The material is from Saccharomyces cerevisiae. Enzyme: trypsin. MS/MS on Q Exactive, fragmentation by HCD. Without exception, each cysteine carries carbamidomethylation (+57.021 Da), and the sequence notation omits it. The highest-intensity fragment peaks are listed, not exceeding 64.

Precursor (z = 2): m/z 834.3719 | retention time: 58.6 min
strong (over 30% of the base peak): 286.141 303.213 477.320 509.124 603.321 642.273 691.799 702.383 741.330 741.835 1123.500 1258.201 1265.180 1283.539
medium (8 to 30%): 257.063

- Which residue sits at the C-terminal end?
  Arginine, i.e. R.

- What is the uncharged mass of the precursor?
  The expression (m/z − 1.00728) × 2 evaluates to 1666.729 Da.

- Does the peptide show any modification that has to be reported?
  None.

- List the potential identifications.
  ADVVCCTCVGAGDKR
Assignment confidence: 99%
Other possibilities: nothing close

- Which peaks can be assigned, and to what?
  286.141 b3, 303.213 y2, 603.321 y6, 642.273 y11++, 691.799 y12++, 702.383 y7, 741.330 y13++, 741.835 y13++ isotope, 1123.500 y10, 1283.539 y11